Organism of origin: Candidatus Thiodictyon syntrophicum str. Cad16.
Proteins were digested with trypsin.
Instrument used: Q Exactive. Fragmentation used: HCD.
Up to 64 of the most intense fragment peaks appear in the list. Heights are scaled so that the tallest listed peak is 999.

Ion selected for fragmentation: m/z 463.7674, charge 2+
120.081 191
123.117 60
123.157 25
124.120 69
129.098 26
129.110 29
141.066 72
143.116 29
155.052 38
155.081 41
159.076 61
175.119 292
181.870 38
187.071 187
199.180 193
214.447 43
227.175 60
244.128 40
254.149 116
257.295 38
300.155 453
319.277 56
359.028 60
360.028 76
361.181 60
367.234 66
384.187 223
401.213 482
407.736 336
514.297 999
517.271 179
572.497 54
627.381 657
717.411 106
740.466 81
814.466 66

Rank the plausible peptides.
ADLILPER
Match probability: 0.99

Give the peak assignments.
  159.076 a2
  175.119 y1
  187.071 b2
  199.180 int. LI-CO
  227.175 int. LI
  300.155 b3
  384.187 y3-NH3
  401.213 y3
  514.297 y4
  627.381 y5
  740.466 y6

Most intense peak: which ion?
It is y4 at m/z 514.297: the last 4 residues (LPER), charge 1+.